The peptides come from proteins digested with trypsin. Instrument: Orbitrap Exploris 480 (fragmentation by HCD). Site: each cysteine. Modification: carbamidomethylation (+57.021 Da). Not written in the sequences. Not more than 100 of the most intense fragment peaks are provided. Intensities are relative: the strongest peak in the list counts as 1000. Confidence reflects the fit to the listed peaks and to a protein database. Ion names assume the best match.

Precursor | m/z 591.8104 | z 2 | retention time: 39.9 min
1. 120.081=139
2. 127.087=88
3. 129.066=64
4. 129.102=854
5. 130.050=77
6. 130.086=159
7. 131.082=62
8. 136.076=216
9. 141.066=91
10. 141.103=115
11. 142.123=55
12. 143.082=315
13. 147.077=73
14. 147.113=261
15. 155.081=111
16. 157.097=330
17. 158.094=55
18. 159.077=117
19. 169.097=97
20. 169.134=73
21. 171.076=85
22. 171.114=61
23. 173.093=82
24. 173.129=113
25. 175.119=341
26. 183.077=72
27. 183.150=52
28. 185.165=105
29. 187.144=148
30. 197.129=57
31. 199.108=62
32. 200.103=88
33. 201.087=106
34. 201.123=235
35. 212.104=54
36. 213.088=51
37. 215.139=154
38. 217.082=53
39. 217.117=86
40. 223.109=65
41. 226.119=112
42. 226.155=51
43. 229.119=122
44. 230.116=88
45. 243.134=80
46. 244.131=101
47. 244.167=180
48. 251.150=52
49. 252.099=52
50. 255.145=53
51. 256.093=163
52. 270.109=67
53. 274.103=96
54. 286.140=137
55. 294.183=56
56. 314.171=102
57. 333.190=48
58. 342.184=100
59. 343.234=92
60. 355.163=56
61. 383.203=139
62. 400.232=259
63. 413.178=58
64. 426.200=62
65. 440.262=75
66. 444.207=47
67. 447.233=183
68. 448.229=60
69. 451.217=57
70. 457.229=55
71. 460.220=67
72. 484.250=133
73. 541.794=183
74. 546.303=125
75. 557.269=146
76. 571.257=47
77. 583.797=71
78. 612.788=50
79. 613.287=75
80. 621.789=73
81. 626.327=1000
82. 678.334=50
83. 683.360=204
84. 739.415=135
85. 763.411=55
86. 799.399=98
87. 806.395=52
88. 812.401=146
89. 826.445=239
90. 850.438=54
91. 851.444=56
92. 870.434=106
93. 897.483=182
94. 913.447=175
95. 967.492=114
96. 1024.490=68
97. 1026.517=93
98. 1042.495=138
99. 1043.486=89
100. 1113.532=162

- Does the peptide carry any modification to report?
  No.

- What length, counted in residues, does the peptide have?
  Residue count: 11.

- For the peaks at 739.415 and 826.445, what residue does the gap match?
  It works out to 87.030, which fits serine (S) (residue mass 87.032).

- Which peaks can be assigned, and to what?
  175.119	y1
400.232	y3
626.327	y5
739.415	y6
826.445	y7
897.483	y8
1026.517	y9
157.097	b2
286.140	b3
444.207	b5
158.094	y1-17
383.203	y3-17
426.200	b5-18
129.102	a2
355.163	int EPQ

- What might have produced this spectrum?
  GVEASIPEPQR - very high